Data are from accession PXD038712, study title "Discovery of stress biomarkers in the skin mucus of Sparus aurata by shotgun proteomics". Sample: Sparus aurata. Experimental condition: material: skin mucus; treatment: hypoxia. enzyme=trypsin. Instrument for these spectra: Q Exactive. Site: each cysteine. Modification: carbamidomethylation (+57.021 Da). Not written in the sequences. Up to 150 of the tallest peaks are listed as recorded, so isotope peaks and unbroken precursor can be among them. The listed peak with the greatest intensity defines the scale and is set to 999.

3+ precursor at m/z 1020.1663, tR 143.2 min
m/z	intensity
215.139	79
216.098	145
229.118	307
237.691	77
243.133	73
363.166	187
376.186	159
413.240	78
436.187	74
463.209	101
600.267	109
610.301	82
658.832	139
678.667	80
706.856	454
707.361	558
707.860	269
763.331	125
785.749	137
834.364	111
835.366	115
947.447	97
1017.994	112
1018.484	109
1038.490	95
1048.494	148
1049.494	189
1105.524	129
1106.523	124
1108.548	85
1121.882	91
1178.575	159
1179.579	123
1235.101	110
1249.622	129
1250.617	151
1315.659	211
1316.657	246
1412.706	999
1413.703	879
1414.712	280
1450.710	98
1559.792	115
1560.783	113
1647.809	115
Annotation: 463.209 is y3+ +QCR, 600.267 is y4+ +H, 763.331 is y5+ +Y, 834.364 is y6+ +A, 947.447 is y7+ +L, 1105.524 is y9+ +SA, 1315.659 is y11+ +PL, 1412.706 is y12+ +P, 706.856 is y12++, 1559.792 is y13+ +F, 229.118 is b2+ +DI, 376.186 is b3+ +F, 1108.548 is b10-H2O+, 215.139 is int. LT, 216.098 is int. SQ, 363.166 is int. FSQ, 707.361 is y12++ isotope, 707.860 is y12++ 2nd isotope, 835.366 is y6+ isotope, 1106.523 is y9+ isotope, 1316.657 is y11+ isotope, 1413.703 is y12+ isotope, 1414.712 is y12+ 2nd isotope, 1560.783 is y13+ isotope
Plausible peptides: {"DIFSQYASLTGTQSFPPLSALAYHQCR": "90%"}
Mods: only the fixed ones | Chemical formula: C137H204N36O42S | Calculated monoisotopic mass: 3057.4655 Da | Bond coverage: 11 of 26 | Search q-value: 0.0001 | Protein: Neutral alpha-glucosidase AB (GANAB, A0A671WPC5) | Protein positions: 383-409 | Precursor neutral mass: 3057.477 Da | Order not fixed by the main ion series: D1-I2, S4-S14, P17-L18, S19-A20, Q25-R27